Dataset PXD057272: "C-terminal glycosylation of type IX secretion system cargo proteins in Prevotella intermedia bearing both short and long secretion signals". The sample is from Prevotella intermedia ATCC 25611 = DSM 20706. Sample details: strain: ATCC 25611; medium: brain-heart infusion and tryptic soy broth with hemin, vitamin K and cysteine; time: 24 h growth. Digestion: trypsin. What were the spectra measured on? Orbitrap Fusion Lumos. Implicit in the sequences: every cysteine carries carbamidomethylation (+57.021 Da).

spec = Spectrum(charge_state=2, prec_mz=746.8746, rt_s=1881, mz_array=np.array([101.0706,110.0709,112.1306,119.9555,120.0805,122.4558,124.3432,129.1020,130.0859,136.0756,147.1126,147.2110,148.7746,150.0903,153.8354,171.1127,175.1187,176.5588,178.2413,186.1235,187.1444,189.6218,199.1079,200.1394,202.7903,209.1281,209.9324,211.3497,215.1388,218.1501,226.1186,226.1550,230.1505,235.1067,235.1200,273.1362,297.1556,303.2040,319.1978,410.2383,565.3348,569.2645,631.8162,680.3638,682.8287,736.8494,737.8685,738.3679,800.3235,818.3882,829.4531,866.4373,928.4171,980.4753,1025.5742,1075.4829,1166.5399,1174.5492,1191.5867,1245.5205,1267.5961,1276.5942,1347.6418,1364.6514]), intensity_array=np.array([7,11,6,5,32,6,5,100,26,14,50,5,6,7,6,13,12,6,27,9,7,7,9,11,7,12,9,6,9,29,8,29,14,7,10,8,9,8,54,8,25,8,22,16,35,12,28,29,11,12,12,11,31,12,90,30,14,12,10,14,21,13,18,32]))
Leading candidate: KPTGENWDFVTAK
Estimated confidence: high
PTMs: none; Share of listed intensity explained: 58%; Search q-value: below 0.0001; Measured neutral mass: 1491.735 Da; Order not shown by the fragments: G4-E5
Interpreted peaks: 129.10 = y(1)-H2O, 319.20 = y(3), 147.11 = y(1), 682.83 = y(12)^2+, 1364.65 = y(12), 120.08 = imm. F, 928.42 = b(8), 1075.48 = b(9), 218.15 = y(2), 738.37 = prec-NH3^2+, 226.16 = b(2), 737.87 = prec-H2O^2+, 130.09 = y(1)-NH3, 565.33 = y(5), 1267.60 = y(11), 680.36 = y(6), 1166.54 = y(10), 171.11 = int. PT-CO, 209.13 = b(2)-NH3, 980.48 = y(8), 1174.55 = b(10), 200.14 = y(2)-H2O, 866.44 = y(7), 199.11 = int. PT